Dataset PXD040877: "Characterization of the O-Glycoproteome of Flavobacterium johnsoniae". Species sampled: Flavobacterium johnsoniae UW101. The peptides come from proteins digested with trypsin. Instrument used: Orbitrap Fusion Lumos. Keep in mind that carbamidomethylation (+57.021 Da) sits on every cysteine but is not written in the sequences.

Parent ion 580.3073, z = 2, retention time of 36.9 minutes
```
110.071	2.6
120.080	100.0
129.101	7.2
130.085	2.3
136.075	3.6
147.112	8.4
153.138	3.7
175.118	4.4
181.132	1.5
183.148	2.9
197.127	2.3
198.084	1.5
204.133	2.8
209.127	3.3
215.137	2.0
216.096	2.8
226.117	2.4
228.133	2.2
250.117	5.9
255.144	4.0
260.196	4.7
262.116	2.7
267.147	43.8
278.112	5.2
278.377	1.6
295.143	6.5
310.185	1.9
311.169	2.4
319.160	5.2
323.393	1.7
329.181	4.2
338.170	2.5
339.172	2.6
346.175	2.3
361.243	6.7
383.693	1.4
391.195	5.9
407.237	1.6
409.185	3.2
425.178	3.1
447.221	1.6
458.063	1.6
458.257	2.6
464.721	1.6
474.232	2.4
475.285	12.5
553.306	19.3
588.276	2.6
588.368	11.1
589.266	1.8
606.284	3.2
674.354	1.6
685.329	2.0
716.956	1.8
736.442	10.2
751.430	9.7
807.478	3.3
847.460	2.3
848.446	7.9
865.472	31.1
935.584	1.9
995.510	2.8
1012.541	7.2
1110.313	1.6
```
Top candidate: FFNYLNTLK
Certainty: confident, 99%
Close rivals: none found
PTMs: none
Theoretical neutral mass: 1158.6073 Da
Error: -6.3 ppm
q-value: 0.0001
Species: Flavobacterium johnsoniae
Measured neutral mass: 1158.600 Da
Peaks accounted for: {"120.08": "imm. F", "129.10": "y1-18", "130.09": "y1-17", "136.08": "imm. Y", "147.11": "y1", "197.13": "internal TL-18", "198.08": "internal NT-18", "215.14": "internal TL", "216.10": "internal NT", "228.13": "internal LN", "250.12": "internal NY-28", "260.20": "y2", "262.12": "internal FN", "267.15": "a2", "278.11": "internal NY", "295.14": "b2", "311.17": "internal LNT-18", "329.18": "internal LNT", "361.24": "y3", "391.20": "internal NYL", "409.19": "b3", "425.18": "internal FNY", "458.26": "y4-17", "475.29": "y4", "588.37": "y5", "685.33": "b5", "751.43": "y6", "847.46": "y7-18", "848.45": "y7-17", "865.47": "y7", "1012.54": "y8"}